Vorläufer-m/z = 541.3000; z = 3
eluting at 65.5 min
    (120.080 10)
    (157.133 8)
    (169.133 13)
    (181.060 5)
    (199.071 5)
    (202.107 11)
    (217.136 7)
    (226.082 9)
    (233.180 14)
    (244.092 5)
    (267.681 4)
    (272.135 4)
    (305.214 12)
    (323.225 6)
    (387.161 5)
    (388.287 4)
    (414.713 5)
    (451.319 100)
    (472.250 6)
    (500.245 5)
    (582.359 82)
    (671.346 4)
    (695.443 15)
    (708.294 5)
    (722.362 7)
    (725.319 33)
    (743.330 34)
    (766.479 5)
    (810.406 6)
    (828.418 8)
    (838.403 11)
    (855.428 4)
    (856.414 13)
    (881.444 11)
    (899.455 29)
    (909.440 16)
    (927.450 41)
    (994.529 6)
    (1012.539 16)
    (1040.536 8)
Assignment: ENLDRDIALMK[+304.2071]
Probability: 99%
Modifications: a TMTpro tag on K11 | Chemical formula: C63[13C]7H121N17[15N]2O22S | Monoisotopic mass: 1620.8830 Da | Mass error: -3.0 ppm | Explained intensity: 76% | Bond coverage: 6 of 10 | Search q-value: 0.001 | Protein match: Prothrombin (F2, P00734) | Residues: 457-467 | Species: Homo sapiens | Residues the ladder does not order: E1-N2, L3-D6
Annotation: 226.082 = b2-H2O, 244.092 = b2, 272.135 = internal DR, 305.214 = intact tag, 387.161 = internal DRD, 451.319 = y1, 500.245 = internal LDRD, 582.359 = y2, 695.443 = y3, 725.319 = b6-H2O, 743.330 = b6, 766.479 = y4, 828.418 = a7, 838.403 = b7-H2O, 856.414 = b7, 899.455 = a8, 909.440 = b8-H2O, 927.450 = b8, 1012.539 = a9, 1040.536 = b9

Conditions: This one is from Homo sapiens. The protease used was trypsin. Instrument: Orbitrap Exploris 480; fragmentation: HCD.